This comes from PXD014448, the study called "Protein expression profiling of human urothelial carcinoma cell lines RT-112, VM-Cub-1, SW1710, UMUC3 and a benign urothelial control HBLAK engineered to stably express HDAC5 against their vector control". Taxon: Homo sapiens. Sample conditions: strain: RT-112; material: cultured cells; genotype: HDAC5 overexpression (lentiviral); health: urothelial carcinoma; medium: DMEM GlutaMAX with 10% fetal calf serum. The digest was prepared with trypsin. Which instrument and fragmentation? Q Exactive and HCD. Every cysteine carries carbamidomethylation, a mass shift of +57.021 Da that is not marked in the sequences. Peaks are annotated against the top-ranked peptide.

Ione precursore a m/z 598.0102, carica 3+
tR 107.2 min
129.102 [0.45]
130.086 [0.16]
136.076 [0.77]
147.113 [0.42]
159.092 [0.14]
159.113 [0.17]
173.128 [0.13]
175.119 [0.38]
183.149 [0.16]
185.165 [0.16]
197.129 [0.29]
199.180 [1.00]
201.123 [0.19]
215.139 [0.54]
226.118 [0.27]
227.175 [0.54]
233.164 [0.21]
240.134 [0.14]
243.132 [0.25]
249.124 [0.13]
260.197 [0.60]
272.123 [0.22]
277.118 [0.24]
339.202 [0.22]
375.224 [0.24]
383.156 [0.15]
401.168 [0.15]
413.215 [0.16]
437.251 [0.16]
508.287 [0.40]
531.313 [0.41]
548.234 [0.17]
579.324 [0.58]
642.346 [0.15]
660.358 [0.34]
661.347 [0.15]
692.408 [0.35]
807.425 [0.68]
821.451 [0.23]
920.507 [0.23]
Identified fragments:
y1-H2O	129.102
y1-NH3	130.086
y1	147.113
a2	199.180
b2	227.175
y2	260.197
GVD internal	272.123
y3	375.224
EGVD internal	401.168
y5	531.313
y6-H2O	642.346
y6	660.358
y7	807.425
y8	920.507
Interpretation: LILTSSASVIFEGVDIK [99%]
Elemental formula: C82H138N18O26
Calculated mass: 1791.0030 Da
Precursor mass error: +3.2 ppm
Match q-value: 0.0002
From protein: Sterol-4-alpha-carboxylate 3-dehydrogenase, decarboxylating (NSDHL, Q15738)
Position in protein: 140-156
Stretches of unproven order: L3-V9, G13-V14